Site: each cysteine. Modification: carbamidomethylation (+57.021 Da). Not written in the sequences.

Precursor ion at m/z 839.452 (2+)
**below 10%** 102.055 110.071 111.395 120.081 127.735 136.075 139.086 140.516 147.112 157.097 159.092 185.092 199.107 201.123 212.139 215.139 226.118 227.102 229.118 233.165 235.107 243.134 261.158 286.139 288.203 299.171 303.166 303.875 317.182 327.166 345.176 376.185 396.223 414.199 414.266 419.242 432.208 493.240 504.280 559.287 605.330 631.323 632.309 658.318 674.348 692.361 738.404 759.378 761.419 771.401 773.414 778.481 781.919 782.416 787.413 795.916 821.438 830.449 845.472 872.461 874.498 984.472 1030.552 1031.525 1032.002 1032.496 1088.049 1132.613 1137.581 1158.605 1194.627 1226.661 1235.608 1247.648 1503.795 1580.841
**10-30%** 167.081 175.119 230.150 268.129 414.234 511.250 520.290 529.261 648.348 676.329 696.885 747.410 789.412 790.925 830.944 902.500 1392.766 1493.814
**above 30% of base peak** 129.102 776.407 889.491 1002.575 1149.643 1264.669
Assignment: PSTKDFLLQQTMLR, probability 0.99
Modifications: none
Chemical formula: C74H124N20O22S
Share of listed intensity explained: 82%
Cleavages seen: 13 of 13
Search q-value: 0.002
Protein match: Lactoylglutathione lyase (GLO1, Q04760)
Location: 25-38
Taxon: Homo sapiens
Measured neutral mass: 1676.889 Da
Peptide ends: one end was not made by the enzyme
Order taken from the database: none
Ions assigned: 120.081 = immonium F | 157.097 = a2 | 167.081 = b2-H2O | 175.119 = y1 | 185.092 = b2 | 212.139 = internal TK-H2O | 230.150 = internal TK | 233.165 = internal FL-CO | 261.158 = internal FL | 268.129 = b3-H2O | 286.139 = b3 | 288.203 = y2 | 299.171 = internal STK-H2O | 317.182 = internal STK | 327.166 = internal TKD-H2O | 345.176 = internal TKD | 376.185 = internal DFL | 396.223 = b4-H2O | 414.234 = b4 | 419.242 = y3 | 432.208 = internal STKD | 504.280 = internal KDFL | 511.250 = b5-H2O | 520.290 = y4 | 529.261 = b5 | 631.323 = y5-NH3 | 648.348 = y5 | 658.318 = b6-H2O | 676.329 = b6 | 696.885 = y11^2 | 738.404 = y12-H2O^2 | 747.410 = y12^2 | 759.378 = y6-NH3 | 761.419 = a7 | 771.401 = b7-H2O | 776.407 = y6 | 781.919 = y13-H2O^2 | 782.416 = y13-NH3^2 | 789.412 = b7 | 790.925 = y13^2 | 830.449 = precursor-H2O^2 | 830.944 = precursor-NH3^2 | 872.461 = y7-NH3 | 874.498 = a8 | 889.491 = y7 | 902.500 = b8 | 1002.575 = y8 | 1030.552 = b9 | 1132.613 = y9-NH3 | 1149.643 = y9 | 1158.605 = b10 | 1247.648 = y10-NH3 | 1264.669 = y10 | 1392.766 = y11 | 1493.814 = y12 | 1503.795 = b13 | 1580.841 = y13

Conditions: The sample originates from Homo sapiens. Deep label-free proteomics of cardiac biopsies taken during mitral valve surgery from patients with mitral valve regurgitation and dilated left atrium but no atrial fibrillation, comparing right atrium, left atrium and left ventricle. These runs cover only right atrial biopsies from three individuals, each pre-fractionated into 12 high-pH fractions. Digest: trypsin. Instrument and fragmentation method: Q Exactive, HCD.